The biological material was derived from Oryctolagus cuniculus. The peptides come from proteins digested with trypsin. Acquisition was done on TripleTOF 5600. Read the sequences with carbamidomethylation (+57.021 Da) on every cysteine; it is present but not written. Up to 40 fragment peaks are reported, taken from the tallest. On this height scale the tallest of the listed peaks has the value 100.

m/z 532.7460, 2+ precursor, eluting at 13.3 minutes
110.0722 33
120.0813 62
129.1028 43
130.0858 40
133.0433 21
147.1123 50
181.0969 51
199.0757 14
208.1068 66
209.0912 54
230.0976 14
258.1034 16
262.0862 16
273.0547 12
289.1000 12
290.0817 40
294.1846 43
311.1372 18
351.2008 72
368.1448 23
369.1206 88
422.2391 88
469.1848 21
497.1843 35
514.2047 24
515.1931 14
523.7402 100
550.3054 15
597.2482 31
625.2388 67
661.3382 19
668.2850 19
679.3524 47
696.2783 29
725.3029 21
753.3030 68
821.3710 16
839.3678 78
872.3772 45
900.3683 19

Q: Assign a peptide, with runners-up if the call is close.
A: QPCEQAGFK (99%)

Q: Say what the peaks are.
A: 147.1123: y(1); 294.1846: y(2); 351.2008: y(3); 422.2391: y(4); 550.3054: y(5); 679.3524: y(6); 839.3678: y(7); 515.1931: b(4); 129.1028: y(1)-H2O; 130.0858: y(1)-NH3; 661.3382: y(6)-H2O; 821.3710: y(7)-H2O; 208.1068: b(2)-H2O; 209.0912: b(2)-NH3; 368.1448: b(3)-H2O; 369.1206: b(3)-NH3; 497.1843: b(4)-H2O; 625.2388: b(5)-H2O; 696.2783: b(6)-H2O; 753.3030: b(7)-H2O; 900.3683: b(8)-H2O; 523.7402: parent-H2O(2+); 262.0862: CE-CO internal; 290.0817: CE internal; 120.0813: imm F; 133.0433: imm C(cam)

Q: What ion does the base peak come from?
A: The peak at m/z 523.7402 is assigned to parent-H2O(2+), which represents the whole peptide after loss of water.

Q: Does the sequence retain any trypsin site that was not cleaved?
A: None.

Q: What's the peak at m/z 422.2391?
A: The peak at m/z 422.2391 belongs to y(4), i.e. the last 4 residues (AGFK), charge 1+.

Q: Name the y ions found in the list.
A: y1, y2, y3, y4, y5, y6 and y7.